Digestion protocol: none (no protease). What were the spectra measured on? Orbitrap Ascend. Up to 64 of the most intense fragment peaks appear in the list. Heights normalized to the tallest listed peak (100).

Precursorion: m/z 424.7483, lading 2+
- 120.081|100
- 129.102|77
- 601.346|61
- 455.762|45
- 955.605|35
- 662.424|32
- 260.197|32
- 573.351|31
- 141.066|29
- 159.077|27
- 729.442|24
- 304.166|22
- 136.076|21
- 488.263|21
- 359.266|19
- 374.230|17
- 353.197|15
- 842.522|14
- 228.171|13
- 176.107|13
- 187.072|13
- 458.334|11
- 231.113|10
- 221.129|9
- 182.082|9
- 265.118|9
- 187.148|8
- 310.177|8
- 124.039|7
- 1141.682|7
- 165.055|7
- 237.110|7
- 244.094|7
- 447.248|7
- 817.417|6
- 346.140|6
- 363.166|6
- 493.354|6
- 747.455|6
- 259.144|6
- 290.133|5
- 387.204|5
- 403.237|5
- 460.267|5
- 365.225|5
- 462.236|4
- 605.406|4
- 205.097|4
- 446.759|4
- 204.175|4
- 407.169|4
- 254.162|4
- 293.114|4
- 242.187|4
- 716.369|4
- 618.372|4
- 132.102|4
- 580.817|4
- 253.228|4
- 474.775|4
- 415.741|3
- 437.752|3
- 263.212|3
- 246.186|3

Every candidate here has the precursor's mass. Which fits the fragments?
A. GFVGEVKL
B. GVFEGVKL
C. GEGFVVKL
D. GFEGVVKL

Answer: C, GEGFVVKL.

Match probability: 99%
Peak annotations:
120.081: immonium F
662.424: y6
260.197: y2
159.077: a2
304.166: internal-GFV
359.266: y3
187.072: b2
458.334: y4
244.094: b3
403.237: internal-GFVV
605.406: y5
242.187: y2-18
132.102: y1
415.741: p-18^2+